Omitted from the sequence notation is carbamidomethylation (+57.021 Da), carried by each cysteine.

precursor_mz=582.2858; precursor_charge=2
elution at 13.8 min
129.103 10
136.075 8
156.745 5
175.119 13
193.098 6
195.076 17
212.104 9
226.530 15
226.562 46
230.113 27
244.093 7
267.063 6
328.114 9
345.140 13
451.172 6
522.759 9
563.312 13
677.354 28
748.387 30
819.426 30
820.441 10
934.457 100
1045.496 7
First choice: TQDAANSTSLR - 0.99
Molecular formula: C45H78N16O20 | Calculated mass: 1162.5578 Da | Mass error: -0.7 ppm | Explained intensity: 70% | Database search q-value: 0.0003 | Neutral mass: 1162.557 Da | Residues the ladder does not order: T1-Q2, S7-L10
Labelled peaks:
175.119 → y1
212.104 → b2-18
230.113 → b2
244.093 → internal-QD
328.114 → b3-17
345.140 → b3
522.759 → y10-18^2
563.312 → y5
677.354 → y6
748.387 → y7
819.426 → y8
934.457 → y9
1045.496 → y10-17

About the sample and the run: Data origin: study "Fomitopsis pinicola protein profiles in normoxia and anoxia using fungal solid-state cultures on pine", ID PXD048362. The sample derives from Fomitopsis pinicola. Digestion enzyme: trypsin. Instrument of acquisition: Orbitrap Exploris 480.